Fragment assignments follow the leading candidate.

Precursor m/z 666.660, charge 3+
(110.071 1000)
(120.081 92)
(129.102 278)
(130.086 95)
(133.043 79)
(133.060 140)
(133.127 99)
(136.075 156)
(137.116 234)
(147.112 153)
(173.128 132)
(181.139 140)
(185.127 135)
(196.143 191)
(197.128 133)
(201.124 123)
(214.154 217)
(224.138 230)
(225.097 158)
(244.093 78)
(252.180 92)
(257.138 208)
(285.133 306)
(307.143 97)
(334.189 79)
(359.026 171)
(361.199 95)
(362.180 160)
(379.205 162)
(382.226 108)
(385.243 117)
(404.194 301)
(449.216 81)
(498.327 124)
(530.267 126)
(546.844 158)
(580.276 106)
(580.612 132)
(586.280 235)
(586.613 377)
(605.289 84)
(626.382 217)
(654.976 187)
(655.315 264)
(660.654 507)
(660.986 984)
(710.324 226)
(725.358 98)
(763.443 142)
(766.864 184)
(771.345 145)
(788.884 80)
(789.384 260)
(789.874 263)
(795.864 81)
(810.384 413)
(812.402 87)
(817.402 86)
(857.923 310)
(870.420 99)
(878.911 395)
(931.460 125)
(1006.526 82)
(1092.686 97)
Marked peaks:
147.112 y1+
307.143 y2+
404.194 y3+
817.402 y6+
530.267 y8++
710.324 y12++
766.864 y13++
810.384 y14++
878.911 y15++
586.280 y15+++
379.205 b3+
129.102 y1-H2O+
130.086 y1-NH3+
224.138 b2-H2O+
361.199 b3-H2O+
362.180 b3-NH3+
449.216 b4-NH3+
725.358 b13-NH3++
788.884 b14-H2O++
789.384 b14-NH3++
214.154 a2+
660.654 parent-H2O+++
660.986 parent-NH3+++
173.128 int. SL-CO
201.124 int. SL
225.097 int. HS
110.071 imm(H)
133.043 imm(C(cam))
586.613 y15+++ 13C
Suggested sequence: QLHSLSSADELREQPC(+57.02)K - 99%
PTMs: carbamidomethylation on C16; Cleavages seen: 9 of 16; Neutral mass: 1996.958 Da

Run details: Species: Homo sapiens. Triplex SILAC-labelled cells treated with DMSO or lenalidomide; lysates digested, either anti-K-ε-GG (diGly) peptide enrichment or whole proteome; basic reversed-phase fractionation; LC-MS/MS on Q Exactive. The sample: extract: whole proteome; method: triplex SILAC (light/medium/heavy), basic reversed-phase fractionation, Q Exactive; silac mix: light lenalidomide 1 uM, medium lenalidomide 10 uM, heavy DMSO; fraction: 18. Protease used: trypsin. MS/MS fragmentation: HCD.